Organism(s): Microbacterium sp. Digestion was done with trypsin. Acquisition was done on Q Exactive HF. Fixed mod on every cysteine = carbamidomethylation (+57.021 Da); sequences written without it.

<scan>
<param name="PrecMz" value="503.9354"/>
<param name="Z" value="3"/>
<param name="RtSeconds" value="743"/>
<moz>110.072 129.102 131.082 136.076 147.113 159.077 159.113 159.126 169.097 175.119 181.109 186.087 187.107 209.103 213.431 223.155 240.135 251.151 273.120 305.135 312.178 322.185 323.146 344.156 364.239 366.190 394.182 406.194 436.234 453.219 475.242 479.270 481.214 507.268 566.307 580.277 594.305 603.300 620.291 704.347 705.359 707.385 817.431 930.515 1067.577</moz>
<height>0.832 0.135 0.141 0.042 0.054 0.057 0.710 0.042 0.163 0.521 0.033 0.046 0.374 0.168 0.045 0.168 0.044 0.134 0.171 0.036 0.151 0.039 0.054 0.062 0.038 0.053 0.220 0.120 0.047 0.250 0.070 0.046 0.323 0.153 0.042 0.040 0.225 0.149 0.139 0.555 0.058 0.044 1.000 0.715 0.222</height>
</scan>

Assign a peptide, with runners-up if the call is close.
VSANAHIITQYHR - secure, 99%

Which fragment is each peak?
817.43 y6, 110.07 imm H, 930.52 y7, 159.11 a2, 704.35 y5, 175.12 y1, 187.11 b2, 1067.58 y8, 394.18 ANAH internal, 273.12 SAN internal, 209.10 AH internal, 223.16 HI-CO internal, 169.10 b2-H2O, 312.18 y2, 603.30 y4, 131.08 SA-CO internal, 251.15 HI internal, 475.24 y3, 344.16 SANA internal, 159.08 SA internal, 323.15 NAH internal, 186.09 AN internal, 240.14 b3-H2O, 136.08 imm Y, 322.19 AHI internal, 181.11 AH-CO internal

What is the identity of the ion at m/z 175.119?
m/z 175.119 is due to y1, that is, the last residue (R), charge 1+.

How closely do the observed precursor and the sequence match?
Theory gives m/z 503.9355; the error is then -0.3 ppm.